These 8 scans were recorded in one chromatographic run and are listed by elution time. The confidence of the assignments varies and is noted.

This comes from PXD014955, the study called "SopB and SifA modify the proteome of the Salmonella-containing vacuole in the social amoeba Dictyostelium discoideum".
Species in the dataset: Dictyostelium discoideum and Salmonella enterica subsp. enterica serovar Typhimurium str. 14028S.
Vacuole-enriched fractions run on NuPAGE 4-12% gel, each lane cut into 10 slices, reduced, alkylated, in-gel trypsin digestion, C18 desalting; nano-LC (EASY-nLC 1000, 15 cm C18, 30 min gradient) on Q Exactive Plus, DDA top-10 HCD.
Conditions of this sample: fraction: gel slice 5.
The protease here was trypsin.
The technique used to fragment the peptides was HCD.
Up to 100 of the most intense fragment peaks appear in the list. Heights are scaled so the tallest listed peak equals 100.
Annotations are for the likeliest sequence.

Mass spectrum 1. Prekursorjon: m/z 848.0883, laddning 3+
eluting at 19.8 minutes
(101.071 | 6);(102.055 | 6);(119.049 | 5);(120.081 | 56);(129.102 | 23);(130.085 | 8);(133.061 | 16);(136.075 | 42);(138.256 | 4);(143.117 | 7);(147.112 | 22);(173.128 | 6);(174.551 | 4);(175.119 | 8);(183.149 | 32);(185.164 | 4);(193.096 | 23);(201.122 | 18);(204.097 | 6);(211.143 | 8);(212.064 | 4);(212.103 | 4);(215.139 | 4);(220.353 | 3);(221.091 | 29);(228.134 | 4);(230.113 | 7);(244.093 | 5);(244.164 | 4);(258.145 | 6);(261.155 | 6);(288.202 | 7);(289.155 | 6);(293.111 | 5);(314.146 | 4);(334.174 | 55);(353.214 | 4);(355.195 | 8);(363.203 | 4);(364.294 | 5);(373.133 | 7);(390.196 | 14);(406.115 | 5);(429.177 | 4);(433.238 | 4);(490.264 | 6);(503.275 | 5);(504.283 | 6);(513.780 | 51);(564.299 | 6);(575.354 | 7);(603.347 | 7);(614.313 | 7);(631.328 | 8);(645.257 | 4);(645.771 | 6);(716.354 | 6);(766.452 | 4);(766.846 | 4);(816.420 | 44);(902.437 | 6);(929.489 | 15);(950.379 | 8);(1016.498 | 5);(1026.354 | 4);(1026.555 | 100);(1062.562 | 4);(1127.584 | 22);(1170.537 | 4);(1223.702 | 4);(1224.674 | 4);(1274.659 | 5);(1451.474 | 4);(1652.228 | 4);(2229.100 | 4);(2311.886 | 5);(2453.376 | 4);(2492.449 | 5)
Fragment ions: y1 at 147.112; y3 at 390.196; y4 at 503.275; y5 at 631.328; y7 at 816.420; y8 at 929.489; y9 at 1026.555; y9 2+ at 513.780; y10 at 1127.584; y10 2+ at 564.299; y11 at 1274.659; b2 at 221.091; b3 at 334.174; b4 at 433.238; b5 at 490.264; b6 at 603.347; y1-H2O at 129.102; y1-NH3 at 130.085; y2-H2O at 258.145; y5-NH3 at 614.313; a2 at 193.096; a6 at 575.354; int PL-CO at 183.149; int PL at 211.143; int LN at 228.134; int EN at 244.093; int YE at 293.111; int GQQ at 314.146; int ENE at 373.133; Imm-Q at 101.071; Imm-E at 102.055; Imm-F at 120.081; Imm-Y at 136.075
Interpretation: GYIVGIYENEEFTPLGQQLNEK selected as M+1
How sure: 0.98
Order not shown by the fragments: G1-Y2, Y7-E11, G16-Q17, N20-E21

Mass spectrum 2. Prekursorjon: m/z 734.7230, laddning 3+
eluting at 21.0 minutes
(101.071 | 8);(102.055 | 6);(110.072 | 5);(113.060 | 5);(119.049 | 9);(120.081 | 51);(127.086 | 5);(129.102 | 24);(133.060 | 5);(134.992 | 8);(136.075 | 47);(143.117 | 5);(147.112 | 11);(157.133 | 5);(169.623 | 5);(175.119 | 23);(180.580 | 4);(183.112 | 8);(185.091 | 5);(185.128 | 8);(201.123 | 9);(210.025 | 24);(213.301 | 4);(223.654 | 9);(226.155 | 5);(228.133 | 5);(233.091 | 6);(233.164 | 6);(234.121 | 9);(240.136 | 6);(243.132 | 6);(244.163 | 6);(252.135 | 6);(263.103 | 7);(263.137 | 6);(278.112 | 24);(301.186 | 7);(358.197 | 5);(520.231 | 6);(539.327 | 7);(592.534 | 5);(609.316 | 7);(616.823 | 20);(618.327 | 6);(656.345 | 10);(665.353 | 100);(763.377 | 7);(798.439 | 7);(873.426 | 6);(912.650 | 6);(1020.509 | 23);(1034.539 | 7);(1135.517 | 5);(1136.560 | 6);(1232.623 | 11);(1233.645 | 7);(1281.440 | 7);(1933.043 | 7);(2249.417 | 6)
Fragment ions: y1 at 147.112; y2 at 244.163; y3 at 301.186; y10 at 1034.539; y12 at 1232.623; y12 2+ at 616.823; y13 2+ at 665.353; b2 at 278.112; b4 at 520.231; y1-H2O at 129.102; y2-H2O at 226.155; y13-H2O 2+ at 656.345; int SL-H2O at 183.112; int SL at 201.123; int NL at 228.133; int LE at 243.132; int DF at 263.103; Imm-E at 102.055; Imm-F at 120.081; Imm-Y at 136.075
Interpretation: YNLEVGPVPPTDFTSLVAGPK selected as M+1
How sure: 0.90
Order not shown by the fragments: Y1-N2, L3-E4, V5-V8, P10-T11, D12-A18

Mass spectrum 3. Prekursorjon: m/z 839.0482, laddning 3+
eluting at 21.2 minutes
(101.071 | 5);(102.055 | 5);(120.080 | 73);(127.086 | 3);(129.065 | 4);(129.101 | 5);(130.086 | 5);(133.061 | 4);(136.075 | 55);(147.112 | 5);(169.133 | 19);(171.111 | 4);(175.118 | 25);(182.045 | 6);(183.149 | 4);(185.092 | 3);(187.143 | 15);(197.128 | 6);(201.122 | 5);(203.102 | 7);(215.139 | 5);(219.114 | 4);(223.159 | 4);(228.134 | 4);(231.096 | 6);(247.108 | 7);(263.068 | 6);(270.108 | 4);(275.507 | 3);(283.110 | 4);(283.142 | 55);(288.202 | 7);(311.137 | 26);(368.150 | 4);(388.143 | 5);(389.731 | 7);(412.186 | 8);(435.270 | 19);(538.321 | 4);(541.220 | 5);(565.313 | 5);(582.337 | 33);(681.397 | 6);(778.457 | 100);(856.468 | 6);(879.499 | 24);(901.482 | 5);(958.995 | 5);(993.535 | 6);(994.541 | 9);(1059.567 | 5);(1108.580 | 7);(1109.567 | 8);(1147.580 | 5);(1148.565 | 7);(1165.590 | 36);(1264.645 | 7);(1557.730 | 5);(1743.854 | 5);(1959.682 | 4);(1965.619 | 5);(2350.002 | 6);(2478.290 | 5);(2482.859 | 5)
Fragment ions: y1 at 175.118; y2 at 288.202; y3 at 435.270; y4 at 582.337; y5 at 681.397; y6 at 778.457; y6 2+ at 389.731; y7 at 879.499; y8 at 994.541; y9 at 1108.580; y10 at 1165.590; y11 at 1264.645; b2 at 311.137; b3 at 412.186; b4 at 541.220; y4-NH3 at 565.313; y10-H2O at 1147.580; y10-NH3 at 1148.565; y20-NH3 at 2350.002; a2 at 283.142; int PV-CO at 169.133; int PV at 197.128; int TE-CO at 203.102; int M[+15.9949]V-CO at 219.114; int TE at 231.096; int M[+15.9949]V at 247.108; int DM[+15.9949] at 263.068; int GNN[+0.9840]T at 388.143; Imm-E at 102.055; Imm-F at 120.080; Imm-Y at 136.075
Interpretation: FYTEEGNFDM[+15.9949]VGNN[+0.9840]TPVFFIR selected as M+1
How sure: 0.50
Close rivals: FYTEEGNFDM[+15.9949]VGN[+0.9840]NTPVFFIR selected as M+1, probability 0.40

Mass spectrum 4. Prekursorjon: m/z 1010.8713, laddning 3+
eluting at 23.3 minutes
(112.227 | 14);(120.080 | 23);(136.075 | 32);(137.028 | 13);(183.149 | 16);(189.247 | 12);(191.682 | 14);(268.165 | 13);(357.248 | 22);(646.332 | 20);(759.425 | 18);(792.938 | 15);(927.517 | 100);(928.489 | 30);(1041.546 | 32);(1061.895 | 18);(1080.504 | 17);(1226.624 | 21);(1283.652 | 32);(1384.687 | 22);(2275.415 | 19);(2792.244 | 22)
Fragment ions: y3 at 357.248; y6 at 646.332; y7 at 759.425; y9 at 927.517; y10 at 1041.546; y12 at 1226.624; y13 at 1283.652; y14 at 1384.687; int GPI at 268.165; Imm-Y at 136.075
Interpretation: GYGPIYSIASAPGLILATGNANPALSSDPIK selected as M+2
How sure: 0.90
Order not shown by the fragments: G1-A17, N20-A21, P23-A24, S26-D28, P29-K31

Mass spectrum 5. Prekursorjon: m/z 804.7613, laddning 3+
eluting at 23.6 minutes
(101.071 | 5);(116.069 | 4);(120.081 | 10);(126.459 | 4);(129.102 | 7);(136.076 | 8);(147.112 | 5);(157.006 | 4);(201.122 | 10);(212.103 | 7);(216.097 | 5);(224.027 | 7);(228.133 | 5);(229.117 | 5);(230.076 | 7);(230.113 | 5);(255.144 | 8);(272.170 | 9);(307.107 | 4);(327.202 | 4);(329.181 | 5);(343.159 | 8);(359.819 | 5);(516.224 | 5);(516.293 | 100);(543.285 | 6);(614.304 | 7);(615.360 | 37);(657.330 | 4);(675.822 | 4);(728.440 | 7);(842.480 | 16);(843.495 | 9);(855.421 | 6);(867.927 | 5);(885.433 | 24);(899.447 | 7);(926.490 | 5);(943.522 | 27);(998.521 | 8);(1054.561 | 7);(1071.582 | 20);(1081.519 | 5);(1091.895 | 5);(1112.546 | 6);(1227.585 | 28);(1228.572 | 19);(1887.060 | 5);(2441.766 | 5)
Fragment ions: y2 at 272.170; y4 at 516.293; y5 at 615.360; y6 at 728.440; y7 at 842.480; y8 at 943.522; y9 at 1071.582; b5 at 543.285; b6 at 657.330; b8 at 885.433; b9 at 998.521; b10 at 1112.546; b11 at 1227.585; y2-NH3 at 255.144; y9-NH3 at 1054.561; y16-NH3 2+ at 926.490; int LD-CO at 201.122; int TN at 216.097; int LN at 228.133; int LD at 229.117; int ND at 230.076; int QT at 230.113; int NLV at 327.202; int TNL at 329.181; int NLD at 343.159; Imm-Q at 101.071; Imm-F at 120.081
Interpretation: FPGQLNLDINDIQTNLVPFPR selected as M+1
How sure: 0.98
Order not shown by the fragments: F1-L5, L7-D8, P18-F19, P20-R21

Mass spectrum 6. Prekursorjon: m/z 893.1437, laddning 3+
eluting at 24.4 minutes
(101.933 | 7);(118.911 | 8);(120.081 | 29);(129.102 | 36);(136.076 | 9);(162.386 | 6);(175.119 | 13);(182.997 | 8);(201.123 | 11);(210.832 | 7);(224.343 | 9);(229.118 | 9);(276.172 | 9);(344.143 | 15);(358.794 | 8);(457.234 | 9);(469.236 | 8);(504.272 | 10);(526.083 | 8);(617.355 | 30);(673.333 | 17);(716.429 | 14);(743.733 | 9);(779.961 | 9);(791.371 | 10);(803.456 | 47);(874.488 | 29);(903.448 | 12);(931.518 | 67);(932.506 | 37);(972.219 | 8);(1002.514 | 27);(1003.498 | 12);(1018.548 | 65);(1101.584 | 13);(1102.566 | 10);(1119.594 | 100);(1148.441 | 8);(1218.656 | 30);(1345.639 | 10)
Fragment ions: y1 at 175.119; y4 at 504.272; y5 at 617.355; y6 at 716.429; y7 at 803.456; y8 at 874.488; y9 at 931.518; y10 at 1018.548; y11 at 1119.594; y12 at 1218.656; b2 at 276.172; b8 at 903.448; b9 at 1002.514; b10 at 1101.584; b12 at 1345.639; b12 2+ at 673.333; y11-NH3 at 1102.566; int VT at 201.123; int VE at 229.118; int VED at 344.143; Imm-F at 120.081
Interpretation: FKEGDNVLVVEDLVTSGASVLETVR selected as M+1
How sure: 0.99
Order not shown by the fragments: F1-K2, E3-L8, E11-D12, E22-V24

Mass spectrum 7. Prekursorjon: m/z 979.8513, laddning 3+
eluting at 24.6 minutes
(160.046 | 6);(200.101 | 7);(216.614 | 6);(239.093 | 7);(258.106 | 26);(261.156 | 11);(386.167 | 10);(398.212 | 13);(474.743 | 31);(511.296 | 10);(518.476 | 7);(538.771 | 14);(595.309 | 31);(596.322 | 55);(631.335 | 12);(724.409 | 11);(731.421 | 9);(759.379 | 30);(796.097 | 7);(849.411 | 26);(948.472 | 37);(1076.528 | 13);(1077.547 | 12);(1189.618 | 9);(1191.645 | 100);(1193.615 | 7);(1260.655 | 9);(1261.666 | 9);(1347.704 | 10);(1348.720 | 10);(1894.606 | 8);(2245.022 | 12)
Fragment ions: y3 at 261.156; y4 at 398.212; y5 at 511.296; y7 at 724.409; y12 at 1191.645; y12 2+ at 596.322; b8 at 849.411; b9 at 948.472; b10 at 1076.528; b11 at 1189.618; b12 at 1260.655; int AQ at 200.101; int QE at 258.106; int QEAG at 386.167; b12 M+1 at 1261.666
Interpretation: VPSASM[+15.9949]FLVQLAQEAGVPDGVVNVIHGGK selected as M+2
How sure: 0.65
Close rivals: PVSASM[+15.9949]FLVQLAQEAGVPDGVVNVIHGGK selected as M+2, probability 0.25
The peaks leave doubt about the order of one residue pair.

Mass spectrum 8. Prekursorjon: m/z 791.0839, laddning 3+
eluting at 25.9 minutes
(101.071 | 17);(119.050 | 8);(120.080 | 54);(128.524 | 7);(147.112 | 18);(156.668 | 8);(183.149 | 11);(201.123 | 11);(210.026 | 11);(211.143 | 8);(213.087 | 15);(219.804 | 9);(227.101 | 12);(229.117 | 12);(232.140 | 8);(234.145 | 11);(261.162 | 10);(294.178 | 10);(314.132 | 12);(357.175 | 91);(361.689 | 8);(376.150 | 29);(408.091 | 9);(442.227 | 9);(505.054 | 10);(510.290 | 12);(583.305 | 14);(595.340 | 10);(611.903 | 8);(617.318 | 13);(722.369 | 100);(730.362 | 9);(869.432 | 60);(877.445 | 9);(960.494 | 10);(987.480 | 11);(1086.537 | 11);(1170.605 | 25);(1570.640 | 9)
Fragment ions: y1 at 147.112; y2 at 234.145; y4 at 510.290; y6 at 722.369; y6 2+ at 361.689; y7 at 869.432; y10 at 1170.605; b2 at 229.117; b3 at 357.175; b5 at 617.318; b9 at 987.480; b10 at 1086.537; a2 at 201.123; int PD at 213.087; int PE at 227.101; int PES at 314.132; int PDY at 376.150; int PESGVL at 583.305; Imm-Q at 101.071; Imm-F at 120.080
Interpretation: IDQIFPESGVLSTLFPDYLSK selected as M+2
How sure: 0.99
Order not shown by the fragments: I1-D2, I4-F5, P6-G9, S12-L14, P16-D17, Y18-L19